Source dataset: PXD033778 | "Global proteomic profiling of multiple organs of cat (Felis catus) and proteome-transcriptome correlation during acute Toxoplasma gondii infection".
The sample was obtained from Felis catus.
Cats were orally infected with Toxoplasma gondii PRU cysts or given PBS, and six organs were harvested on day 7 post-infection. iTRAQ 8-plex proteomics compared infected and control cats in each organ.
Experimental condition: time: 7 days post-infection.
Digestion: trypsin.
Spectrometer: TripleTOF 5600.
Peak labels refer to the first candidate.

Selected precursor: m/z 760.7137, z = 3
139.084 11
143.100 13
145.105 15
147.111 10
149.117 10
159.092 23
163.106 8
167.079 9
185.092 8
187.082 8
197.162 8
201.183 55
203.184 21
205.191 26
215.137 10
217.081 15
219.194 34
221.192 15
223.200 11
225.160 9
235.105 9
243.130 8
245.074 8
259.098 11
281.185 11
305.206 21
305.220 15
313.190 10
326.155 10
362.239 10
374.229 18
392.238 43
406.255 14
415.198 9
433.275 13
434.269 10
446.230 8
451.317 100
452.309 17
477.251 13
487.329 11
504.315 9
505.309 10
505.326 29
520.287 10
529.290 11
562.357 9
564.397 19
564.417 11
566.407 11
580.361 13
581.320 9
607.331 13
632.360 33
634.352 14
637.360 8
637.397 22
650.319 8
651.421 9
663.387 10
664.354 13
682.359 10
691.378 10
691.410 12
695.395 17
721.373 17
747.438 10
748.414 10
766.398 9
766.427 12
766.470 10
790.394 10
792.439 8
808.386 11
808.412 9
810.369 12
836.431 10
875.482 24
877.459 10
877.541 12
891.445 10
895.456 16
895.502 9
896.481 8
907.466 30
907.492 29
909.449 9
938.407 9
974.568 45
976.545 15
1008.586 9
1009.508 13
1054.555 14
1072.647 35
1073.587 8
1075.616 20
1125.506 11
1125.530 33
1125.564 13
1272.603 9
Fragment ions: 451.317 y1, 1125.530 b10, 159.092 Imm-W, 637.397 y2, 721.373 b6, 406.255 b1, 664.354 b5, 607.331 b4, 766.427 y3, 877.459 y4-H2O, 891.445 b8-H2O, 790.394 b7-H2O, 1272.603 b11, 808.412 b7, 909.449 b8, 1008.586 y5
Best match: (+304.21)-TGGSGGSTTDFLEEWK(+304.21) (prob. 90%)
Modifications: an iTRAQ 8-plex tag on the N-terminus and an iTRAQ 8-plex tag on K16; Molecular formula: C86[13C]14H154N24[15N]2O34; Precursor mass error: -14.8 ppm; Bonds covered: 11 of 15; Source protein: Pro-apoptotic WT1 regulator (PAWR, A0ABI7X3Y7); Residues: 8-23; Precursor neutral mass: 2279.119 Da; Residues whose order the peaks leave open: G2-S4, T9-D10, L12-E13